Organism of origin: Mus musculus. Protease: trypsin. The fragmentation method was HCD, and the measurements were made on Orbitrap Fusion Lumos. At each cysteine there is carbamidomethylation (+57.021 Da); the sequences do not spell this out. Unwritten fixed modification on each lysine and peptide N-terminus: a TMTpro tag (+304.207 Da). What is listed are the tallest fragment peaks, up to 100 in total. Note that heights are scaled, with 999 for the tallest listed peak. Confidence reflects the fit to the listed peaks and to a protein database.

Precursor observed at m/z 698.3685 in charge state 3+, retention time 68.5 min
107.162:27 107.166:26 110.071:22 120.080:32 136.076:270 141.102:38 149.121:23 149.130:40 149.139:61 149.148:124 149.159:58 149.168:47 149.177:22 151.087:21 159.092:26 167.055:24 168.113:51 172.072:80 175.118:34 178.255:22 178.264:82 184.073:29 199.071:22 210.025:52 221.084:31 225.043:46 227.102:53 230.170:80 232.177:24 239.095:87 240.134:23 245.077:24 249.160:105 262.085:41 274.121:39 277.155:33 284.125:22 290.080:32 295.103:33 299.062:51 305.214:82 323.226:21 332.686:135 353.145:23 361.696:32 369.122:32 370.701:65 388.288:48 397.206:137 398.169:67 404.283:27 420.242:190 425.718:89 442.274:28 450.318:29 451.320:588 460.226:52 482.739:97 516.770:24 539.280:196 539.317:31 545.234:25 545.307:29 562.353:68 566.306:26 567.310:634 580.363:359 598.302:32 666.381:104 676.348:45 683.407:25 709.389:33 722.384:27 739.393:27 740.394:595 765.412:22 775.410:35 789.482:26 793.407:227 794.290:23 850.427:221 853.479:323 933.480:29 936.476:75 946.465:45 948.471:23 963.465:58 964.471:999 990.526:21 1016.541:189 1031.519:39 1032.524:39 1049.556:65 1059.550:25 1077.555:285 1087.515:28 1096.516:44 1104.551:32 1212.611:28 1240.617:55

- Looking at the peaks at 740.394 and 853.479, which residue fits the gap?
  The residue mass of leucine or isoleucine (L/I) is 113.084, which matches the gap of 113.085.

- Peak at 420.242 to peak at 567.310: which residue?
  gap=147.068; residue=phenylalanine (F); residue mass=147.068

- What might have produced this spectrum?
  DFPEGNIYLCEK (prob. 99%)

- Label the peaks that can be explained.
  120.080: Imm-F | 136.076: Imm-Y | 172.072: internal GN | 227.102: internal PE | 249.160: internal IY-CO | 262.085: internal CE-CO | 274.121: internal LC | 277.155: internal IY | 284.125: internal PEG | 290.080: internal CE | 305.214: cleaved tag | 361.696: y3-H2O++ | 370.701: y3++ | 398.169: internal PEGN | 420.242: b1 | 451.320: y1 | 539.317: a2 | 562.353: y2-H2O | 567.310: b2 | 580.363: y2 | 722.384: y3-H2O | 740.394: y3 | 765.412: a4 | 793.407: b4 | 850.427: b5 | 853.479: y4 | 936.476: a6 | 946.465: b6-H2O | 964.471: b6 | 1016.541: y5 | 1049.556: a7 | 1059.550: b7-H2O | 1077.555: b7 | 1240.617: b8

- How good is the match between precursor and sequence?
  Theoretical m/z = 698.3672, thus error = +1.9 ppm.

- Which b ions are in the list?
  b1, b2, b4, b5, b6, b7 and b8.